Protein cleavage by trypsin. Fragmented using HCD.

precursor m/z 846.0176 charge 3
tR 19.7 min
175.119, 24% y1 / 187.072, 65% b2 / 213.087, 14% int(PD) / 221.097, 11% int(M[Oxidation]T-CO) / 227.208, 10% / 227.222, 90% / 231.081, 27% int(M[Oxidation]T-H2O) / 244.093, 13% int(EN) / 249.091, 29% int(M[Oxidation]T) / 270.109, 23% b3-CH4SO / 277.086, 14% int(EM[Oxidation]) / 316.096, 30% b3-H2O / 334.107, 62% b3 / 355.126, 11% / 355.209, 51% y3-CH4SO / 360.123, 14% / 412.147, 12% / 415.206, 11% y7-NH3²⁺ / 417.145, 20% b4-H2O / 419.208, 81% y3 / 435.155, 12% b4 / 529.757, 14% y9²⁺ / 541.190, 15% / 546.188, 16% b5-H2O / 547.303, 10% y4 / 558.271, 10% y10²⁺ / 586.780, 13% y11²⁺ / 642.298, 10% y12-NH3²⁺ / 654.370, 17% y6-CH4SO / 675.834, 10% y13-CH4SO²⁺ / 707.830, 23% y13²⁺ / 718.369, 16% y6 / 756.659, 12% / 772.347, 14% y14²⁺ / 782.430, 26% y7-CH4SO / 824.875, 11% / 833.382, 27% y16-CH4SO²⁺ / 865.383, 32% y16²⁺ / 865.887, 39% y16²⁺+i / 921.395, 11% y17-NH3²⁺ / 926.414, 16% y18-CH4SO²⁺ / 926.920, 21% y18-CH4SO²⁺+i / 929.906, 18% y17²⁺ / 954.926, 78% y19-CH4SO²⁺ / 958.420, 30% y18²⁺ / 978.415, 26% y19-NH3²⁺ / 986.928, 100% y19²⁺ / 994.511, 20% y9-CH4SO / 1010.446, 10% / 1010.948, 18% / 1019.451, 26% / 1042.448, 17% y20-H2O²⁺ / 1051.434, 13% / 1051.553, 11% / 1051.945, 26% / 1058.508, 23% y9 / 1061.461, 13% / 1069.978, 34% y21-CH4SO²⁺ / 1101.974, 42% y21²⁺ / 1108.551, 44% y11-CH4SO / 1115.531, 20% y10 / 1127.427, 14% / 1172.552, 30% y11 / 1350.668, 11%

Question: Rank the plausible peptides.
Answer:
  GEM[Oxidation]TEGGEGEENQGGPDQGNKPM[Oxidation]R - 99%

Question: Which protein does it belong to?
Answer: Y-box-binding protein 1 (ybx1, B5DE31), residues 201 to 224.

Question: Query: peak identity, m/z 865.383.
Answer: What appears at m/z 865.383 is y16²⁺, namely the last 16 residues (GEENQGGPDQGNKPMR), charge 2+.